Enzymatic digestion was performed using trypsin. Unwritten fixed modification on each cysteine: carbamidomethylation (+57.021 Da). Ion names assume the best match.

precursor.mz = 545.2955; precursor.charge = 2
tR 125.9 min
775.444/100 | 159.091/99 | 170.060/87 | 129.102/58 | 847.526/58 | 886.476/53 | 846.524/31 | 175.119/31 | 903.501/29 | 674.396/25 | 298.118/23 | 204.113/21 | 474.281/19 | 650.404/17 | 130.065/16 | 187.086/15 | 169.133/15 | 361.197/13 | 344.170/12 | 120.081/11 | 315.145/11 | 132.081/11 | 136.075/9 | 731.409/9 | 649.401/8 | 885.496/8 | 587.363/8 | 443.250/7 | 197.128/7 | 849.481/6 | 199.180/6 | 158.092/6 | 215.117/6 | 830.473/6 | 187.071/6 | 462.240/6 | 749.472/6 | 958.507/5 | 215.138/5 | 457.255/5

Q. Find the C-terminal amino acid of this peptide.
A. Arginine (R)

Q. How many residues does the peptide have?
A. Peptide length = 8 residues.

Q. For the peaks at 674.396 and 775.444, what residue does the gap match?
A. Spacing 101.048 -> threonine (T), residue mass 101.048.

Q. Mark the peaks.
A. [(175.119, "y(1) +R"), (361.197, "y(2) +W"), (474.281, "y(3) +I"), (587.363, "y(4) +I"), (674.396, "y(5) +S"), (775.444, "y(6) +T"), (903.501, "y(7) +Q"), (315.145, "b(2) +WQ"), (158.092, "y(1)-NH3"), (344.170, "y(2)-NH3"), (457.255, "y(3)-NH3"), (885.496, "y(7)-H2O"), (886.476, "y(7)-NH3"), (443.250, "y(7)-H2O 2+"), (298.118, "b(2)-NH3"), (159.091, "imm. W")]

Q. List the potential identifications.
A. WQTSIIWR, very high

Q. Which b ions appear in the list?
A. b2.